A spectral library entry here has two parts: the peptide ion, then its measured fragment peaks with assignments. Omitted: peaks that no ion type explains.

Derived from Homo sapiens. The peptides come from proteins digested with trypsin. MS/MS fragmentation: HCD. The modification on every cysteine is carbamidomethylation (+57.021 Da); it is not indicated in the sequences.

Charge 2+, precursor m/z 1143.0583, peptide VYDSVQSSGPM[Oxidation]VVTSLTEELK
> 136.076	26 <Imm-Y>
> 147.113	16 <y1>
> 228.134	15 <int VQ>
> 235.144	32 <a2>
> 260.196	32 <y2>
> 263.139	30 <b2>
> 315.166	17 <int SVQ>
> 348.118	30 <int YDS-H2O>
> 366.131	18 <int YDS>
> 378.165	40 <b3>
> 389.238	20 <y3>
> 447.187	86 <b4-H2O>
> 465.197	52 <b4>
> 536.272	32 <a5>
> 546.256	39 <b5-H2O>
> 564.266	33 <b5>
> 619.329	62 <y5>
> 674.315	21 <b6-H2O>
> 692.324	25 <b6>
> 732.410	26 <y6>
> 819.444	50 <y7>
> 852.424	18 <y16-H2O 2+>
> 920.493	100 <y8>
> 1019.559	79 <y9>
> 1118.631	25 <y10>
> 1298.724	30 <y12-CH4SO>
> 1355.744	42 <y13-CH4SO>
> 1362.720	52 <y12>
> 1419.738	78 <y13>
> 1442.769	28 <y14-CH4SO>
> 1506.768	69 <y14>
> 1529.806	30 <y15-CH4SO>
> 1593.802	76 <y15>
> 1704.828	26 <y16-NH3>
> 1721.866	28 <y16>
Confidence: fairly confident, 90%

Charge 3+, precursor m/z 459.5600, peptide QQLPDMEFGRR
> 101.072	17 <a1>
> 102.056	22 <Imm-E>
> 104.053	20 <Imm-M>
> 112.087	17 <Imm-R-NH3>
> 120.081	98 <Imm-F>
> 158.092	15 <y1-NH3>
> 175.119	100 <y1>
> 185.092	16 <int PD-CO>
> 213.087	35 <int PD>
> 239.115	35 <b2-H2O>
> 240.097	35 <b2-NH3>
> 268.159	22 <y4 2+>
> 352.198	14 <b3-H2O>
> 398.201	89 <y6 2+>
> 455.713	24 <y7 2+>
> 504.240	60 <y8 2+>
> 518.286	16 <y4-NH3>
> 560.782	18 <y9 2+>
> 564.276	13 <b5-H2O>
> 647.324	13 <y5-NH3>
Confidence: fairly confident, 90%

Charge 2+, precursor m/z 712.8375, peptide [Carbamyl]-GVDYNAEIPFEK
> 102.055	12 <Imm-E>
> 129.102	29 <y1-H2O>
> 136.076	22 <Imm-Y>
> 147.113	11 <y1>
> 172.108	12 <a2>
> 200.103	26 <b2>
> 258.145	10 <y2-H2O>
> 276.156	12 <y2>
> 315.130	46 <b3>
> 374.172	10 <int PFE>
> 423.224	9 <y3>
> 478.194	11 <b4>
> 520.277	100 <y4>
> 633.361	12 <y5>
> 663.275	20 <b6>
> 762.406	11 <y6>
> 833.441	20 <y7>
> 947.484	25 <y8>
> 1110.547	14 <y9>
> 1225.573	12 <y10>
Confidence: confident, 99%

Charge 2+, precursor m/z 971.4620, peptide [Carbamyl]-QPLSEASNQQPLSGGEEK
> 144.077	10 <a1>
> 147.113	4 <y1>
> 172.072	18 <b1>
> 183.150	6 <int PL-CO>
> 211.144	11 <int PL>
> 269.124	4 <b2>
> 276.156	4 <y2>
> 298.177	4 <int PLS>
> 427.219	12 <int PLSE>
> 462.221	6 <y4>
> 498.256	14 <int PLSEA>
> 519.241	19 <y5>
> 606.272	22 <y6>
> 816.410	73 <y8>
> 876.918	4 <y17-H2O 2+>
> 877.416	17 <y17-NH3 2+>
> 885.929	100 <y17 2+>
> 927.444	6 <y9-NH3>
> 944.466	13 <y9>
> 1186.571	6 <y11>
> 1273.602	19 <y12>
> 1344.630	11 <y13>
> 1560.706	13 <y15>
> 1770.838	5 <y17>
Confidence: confident, 99%